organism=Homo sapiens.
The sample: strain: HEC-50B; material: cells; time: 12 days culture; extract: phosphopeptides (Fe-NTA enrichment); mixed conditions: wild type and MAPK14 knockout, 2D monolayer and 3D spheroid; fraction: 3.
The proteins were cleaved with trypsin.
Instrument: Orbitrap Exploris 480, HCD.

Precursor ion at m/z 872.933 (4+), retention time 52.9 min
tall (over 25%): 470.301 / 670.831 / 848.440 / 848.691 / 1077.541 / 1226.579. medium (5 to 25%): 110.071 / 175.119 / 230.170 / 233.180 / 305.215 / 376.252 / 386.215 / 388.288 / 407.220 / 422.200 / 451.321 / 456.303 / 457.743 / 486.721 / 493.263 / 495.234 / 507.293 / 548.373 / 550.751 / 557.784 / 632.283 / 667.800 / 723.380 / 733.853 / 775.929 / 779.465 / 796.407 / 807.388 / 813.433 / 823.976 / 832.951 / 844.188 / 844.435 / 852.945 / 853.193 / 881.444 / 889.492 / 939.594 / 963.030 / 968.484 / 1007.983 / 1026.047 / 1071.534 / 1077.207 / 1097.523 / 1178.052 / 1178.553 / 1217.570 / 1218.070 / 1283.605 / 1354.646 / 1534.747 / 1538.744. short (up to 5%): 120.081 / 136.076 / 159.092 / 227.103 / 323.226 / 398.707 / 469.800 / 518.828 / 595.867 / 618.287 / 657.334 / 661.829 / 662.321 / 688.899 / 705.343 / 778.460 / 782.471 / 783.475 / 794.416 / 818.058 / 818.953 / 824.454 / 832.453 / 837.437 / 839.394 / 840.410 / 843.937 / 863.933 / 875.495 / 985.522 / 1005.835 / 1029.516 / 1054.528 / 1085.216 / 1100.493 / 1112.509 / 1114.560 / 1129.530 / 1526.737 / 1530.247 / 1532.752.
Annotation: 175.12 y1 +R | 386.22 y3 +PN | 813.43 y7 | 407.22 y7^2 | 457.74 y8^2 +T | 985.52 y9 +A | 493.26 y9^2 | 1114.56 y10 +E | 557.78 y10^2 | 670.83 y12^2 +PE | 376.25 b1 +(tmtpro)-A | 507.29 b2 +M | 939.59 b3 +K(tmtpro) | 470.30 b3^2 | 518.83 b4^2 +P | 595.87 b6^2 +PG | 688.90 b8^2 +GE | 775.93 b10^2 +SS | 832.95 b11^2 +N | 889.49 b12^2 +L | 963.03 b13^2 +F | 796.41 y7-NH3 | 398.71 y7-NH3^2 | 968.48 y9-NH3 | 1226.58 y11-NH3 | 661.83 y12-H2O^2 | 662.32 y12-NH3^2 | 705.34 y13-H3PO4^2 | 733.85 y14-H3PO4^2 | 807.39 y15-H3PO4^2 | 863.93 y16-H3PO4^2 | 1007.98 y19-H3PO4^2 | 1129.53 y22-H3PO4^2 | 1178.05 y23-H3PO4^2 | 1026.05 b15-H3PO4^2 | 848.44 precursor-H3PO4^4 | 227.10 PE internal | 120.08 imm F | 305.22 intact tag | 848.69 precursor-H3PO4^4 M+1 | 1178.55 y23-H3PO4^2 M+1
Proposed peptide: (tmtpro)-AMK(tmtpro)PPGGESSNLFGS(ph)PEEATPSSRPNR
ID confidence: 0.99
Alternatives: none close
Theoretical neutral mass: 3487.7052 Da; Explained intensity: 62%; Backbone bonds with an ion: 17 of 26; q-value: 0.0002; Order not shown by the fragments: P5-G6, G7-E8, G14-S15, P16-E17, P21-R24, P25-N26